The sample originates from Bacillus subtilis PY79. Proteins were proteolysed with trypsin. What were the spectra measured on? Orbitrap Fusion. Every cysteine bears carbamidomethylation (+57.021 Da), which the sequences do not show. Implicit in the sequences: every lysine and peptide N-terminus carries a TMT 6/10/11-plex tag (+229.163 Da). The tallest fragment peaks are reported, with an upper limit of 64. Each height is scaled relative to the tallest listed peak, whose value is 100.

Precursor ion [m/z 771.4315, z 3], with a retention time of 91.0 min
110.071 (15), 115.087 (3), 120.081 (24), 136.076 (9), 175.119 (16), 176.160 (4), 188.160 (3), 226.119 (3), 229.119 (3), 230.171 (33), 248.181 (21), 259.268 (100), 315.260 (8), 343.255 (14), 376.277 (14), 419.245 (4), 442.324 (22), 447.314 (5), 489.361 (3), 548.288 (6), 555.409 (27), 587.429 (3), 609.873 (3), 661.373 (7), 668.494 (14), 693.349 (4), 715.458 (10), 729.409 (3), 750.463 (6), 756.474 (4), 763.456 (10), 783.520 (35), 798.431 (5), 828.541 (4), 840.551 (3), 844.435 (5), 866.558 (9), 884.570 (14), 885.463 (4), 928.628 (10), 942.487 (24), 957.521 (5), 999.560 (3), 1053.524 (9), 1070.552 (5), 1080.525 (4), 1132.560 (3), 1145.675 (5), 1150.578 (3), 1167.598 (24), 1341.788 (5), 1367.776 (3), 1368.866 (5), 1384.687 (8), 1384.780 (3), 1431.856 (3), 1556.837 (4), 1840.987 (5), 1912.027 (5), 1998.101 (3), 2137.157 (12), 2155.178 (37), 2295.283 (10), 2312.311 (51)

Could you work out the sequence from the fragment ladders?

From precursor m/z 771.4315 and charge 3+, the neutral mass comes to 2311.273 Da.

Beginning at water plus a proton (19.018), read the y ions from the C-terminus:
y1 175.119: +156.101 = R
y3 419.245: +244.126 = a gap that fits F + P, or L/I + M (order open)
y4 548.288: +129.043 = E
y5 661.373: +113.085 = L/I
y6 798.431: +137.058 = H
y7 885.463: +87.032 = S
y8 942.487: +57.024 = G
y9 1070.552: +128.065 = Q
y10 1167.598: +97.046 = P
The whole peptide (MH+) lies 1144.68 above the last y ion, matching an unresolved gap

b series from the N-terminal end, starting value H+ (1.007):
b1 343.255: +342.248 = L/I with the terminal +229.16
b2 442.324: +99.069 = V
b3 555.409: +113.085 = L/I
b4 668.494: +113.085 = L/I
b5 783.520: +115.026 = D
b6 884.570: +101.050 = T
b8 1145.675: +261.105 = a gap that fits F + N (order open)

Result: LVLLDT(261.105 Da)PQGSHLE(244.126 Da)R, incomplete where a mass is shown. L is written for L/I.

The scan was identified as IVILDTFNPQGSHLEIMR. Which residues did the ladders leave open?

261.105: FN, 261.111 by calculation
244.126: IM, 244.125 by calculation
The whole peptide comes to 2311.256 Da, against 2311.273 measured.

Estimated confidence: very likely
Labelled peaks: b5 = 783.520, whole tag = 230.171, b3 = 555.409, Imm-F = 120.081, y8 = 942.487, y10 = 1167.598, b2 = 442.324, y1 = 175.119, Imm-H = 110.071, b1 = 343.255, b4 = 668.494, b6 = 884.570, y9-NH3 = 1053.524, b6-H2O = 866.558, a1 = 315.260, y5 = 661.373, y4 = 548.288, y6 = 798.431, b8 = 1145.675, y9 = 1070.552, y7 = 885.463, y3 = 419.245, y10-NH3 = 1150.578, int. LD = 229.119, int. PQ = 226.119